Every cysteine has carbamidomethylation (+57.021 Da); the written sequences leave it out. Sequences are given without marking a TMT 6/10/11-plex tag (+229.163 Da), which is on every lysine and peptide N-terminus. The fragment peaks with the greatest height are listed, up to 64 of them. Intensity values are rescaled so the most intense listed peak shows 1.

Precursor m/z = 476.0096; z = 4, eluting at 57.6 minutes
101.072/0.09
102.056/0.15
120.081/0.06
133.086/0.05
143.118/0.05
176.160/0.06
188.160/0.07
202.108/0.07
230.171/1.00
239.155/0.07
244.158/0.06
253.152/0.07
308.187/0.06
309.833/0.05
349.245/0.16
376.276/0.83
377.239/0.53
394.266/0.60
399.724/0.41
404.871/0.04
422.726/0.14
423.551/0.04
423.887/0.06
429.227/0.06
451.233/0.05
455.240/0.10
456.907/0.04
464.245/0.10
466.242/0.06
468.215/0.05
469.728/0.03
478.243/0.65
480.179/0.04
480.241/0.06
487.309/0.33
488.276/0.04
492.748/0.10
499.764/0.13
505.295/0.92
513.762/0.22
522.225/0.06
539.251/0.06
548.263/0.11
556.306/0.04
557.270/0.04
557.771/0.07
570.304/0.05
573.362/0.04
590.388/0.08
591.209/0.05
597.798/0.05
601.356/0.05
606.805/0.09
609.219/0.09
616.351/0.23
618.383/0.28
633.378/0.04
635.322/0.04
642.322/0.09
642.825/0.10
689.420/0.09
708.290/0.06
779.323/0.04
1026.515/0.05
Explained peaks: 101.072 imm Q, 102.056 imm E, 120.081 imm F, 230.171 cleaved tag, 244.158 y2-H2O^2+, 308.187 y3-H2O^2+, 349.245 a1, 376.276 y1, 377.239 b1, 487.309 y2-H2O, 488.276 b2-NH3, 505.295 b2, 548.263 y7-H2O^2+, 557.270 y7^2+, 590.388 a3, 597.798 y8-H2O^2+, 601.356 b3-NH3, 606.805 y8^2+, 616.351 y3-NH3, 618.383 b3, 633.378 y3, 642.322 y9^2+, 642.825 y9^2+ 13C, 689.420 b4, 1026.515 b7
Peptide call: FQLAVEALEQEK with a calcium ion in place of two protons (+37.947 Da) (unlocalised) [0.90]
Protein match: Nestin (Nes, Q6P5H2)
Location: 261-272
Species: Mus musculus
Neutral mass: 1900.009 Da

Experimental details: The sample is from Mus musculus. The proteins had been digested by trypsin. Mass spectrometer: Q Exactive. Fragmentation method: HCD.